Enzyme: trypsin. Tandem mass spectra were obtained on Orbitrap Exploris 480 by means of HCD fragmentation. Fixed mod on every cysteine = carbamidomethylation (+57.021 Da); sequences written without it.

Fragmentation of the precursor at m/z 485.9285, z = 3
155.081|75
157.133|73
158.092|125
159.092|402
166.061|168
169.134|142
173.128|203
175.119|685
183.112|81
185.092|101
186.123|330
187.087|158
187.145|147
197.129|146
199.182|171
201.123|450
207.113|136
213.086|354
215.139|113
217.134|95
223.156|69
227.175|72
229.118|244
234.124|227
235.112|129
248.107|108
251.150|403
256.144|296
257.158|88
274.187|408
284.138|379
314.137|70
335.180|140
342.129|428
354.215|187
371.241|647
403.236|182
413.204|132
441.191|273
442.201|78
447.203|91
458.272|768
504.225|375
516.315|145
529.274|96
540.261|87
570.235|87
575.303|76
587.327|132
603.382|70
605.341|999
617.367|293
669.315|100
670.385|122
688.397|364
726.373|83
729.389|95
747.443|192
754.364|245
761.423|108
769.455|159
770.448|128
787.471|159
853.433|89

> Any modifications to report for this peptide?
The answer is no.

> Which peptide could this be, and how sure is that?
1. VEPDEVVATLEVR [0.99]

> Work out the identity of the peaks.
175.119 = y1, 274.187 = y2, 403.236 = y3, 516.315 = y4, 617.367 = y5, 688.397 = y6, 787.471 = y7, 229.118 = b2, 441.191 = b4, 570.235 = b5, 669.315 = b6, 158.092 = y1-NH3, 257.158 = y2-NH3, 670.385 = y6-H2O, 769.455 = y7-H2O, 770.448 = y7-NH3, 201.123 = a2, 413.204 = a4, 342.129 = int. EPD